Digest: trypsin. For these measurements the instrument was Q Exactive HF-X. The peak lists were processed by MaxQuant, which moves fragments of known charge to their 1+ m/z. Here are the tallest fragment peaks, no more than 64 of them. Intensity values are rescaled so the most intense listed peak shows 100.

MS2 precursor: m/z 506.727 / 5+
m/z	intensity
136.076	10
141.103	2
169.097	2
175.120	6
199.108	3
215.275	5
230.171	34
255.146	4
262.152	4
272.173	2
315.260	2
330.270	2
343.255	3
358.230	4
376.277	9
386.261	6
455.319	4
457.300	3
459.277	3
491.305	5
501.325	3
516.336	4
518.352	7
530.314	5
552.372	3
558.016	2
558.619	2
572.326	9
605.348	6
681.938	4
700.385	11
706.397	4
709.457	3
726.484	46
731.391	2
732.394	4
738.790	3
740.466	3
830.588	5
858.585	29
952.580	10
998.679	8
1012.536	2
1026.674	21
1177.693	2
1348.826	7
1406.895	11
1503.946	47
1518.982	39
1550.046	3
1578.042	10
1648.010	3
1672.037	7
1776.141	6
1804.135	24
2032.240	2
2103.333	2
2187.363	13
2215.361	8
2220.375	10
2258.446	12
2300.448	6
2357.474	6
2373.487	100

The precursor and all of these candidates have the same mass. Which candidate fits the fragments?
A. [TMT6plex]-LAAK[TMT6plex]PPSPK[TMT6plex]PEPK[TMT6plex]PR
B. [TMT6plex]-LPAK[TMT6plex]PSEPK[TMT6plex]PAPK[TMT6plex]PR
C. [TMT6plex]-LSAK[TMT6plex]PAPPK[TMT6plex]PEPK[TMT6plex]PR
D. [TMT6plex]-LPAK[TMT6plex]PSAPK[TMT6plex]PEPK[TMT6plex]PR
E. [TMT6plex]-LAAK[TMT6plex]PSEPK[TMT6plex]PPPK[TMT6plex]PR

[TMT6plex]-LSAK[TMT6plex]PAPPK[TMT6plex]PEPK[TMT6plex]PR (C). Tally of matched b and y ions: 10 for A, 7 for B, 16 for C, 10 for D and 9 for E.

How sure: near certain
Annotation: {"175.120": "y1", "272.173": "y2", "726.484": "y4", "952.580": "y6", "1406.895": "y8", "1503.946": "y9", "1672.037": "y11", "558.016": "y11+++", "2187.363": "y14", "343.255": "b1", "501.325": "b3", "858.585": "b4", "1026.674": "b6", "1578.042": "b9", "1804.135": "b11", "2258.446": "b13", "255.146": "y2-NH3", "709.457": "y4-NH3", "315.260": "a1", "830.588": "a4", "998.679": "a6", "1550.046": "a9", "1776.141": "a11", "141.103": "int. PA-CO", "169.097": "int. PA", "455.319": "int. K[TMT6plex]P", "516.336": "int. SAK[TMT6plex]", "552.372": "int. PPK[TMT6plex]", "230.171": "cleaved tag"}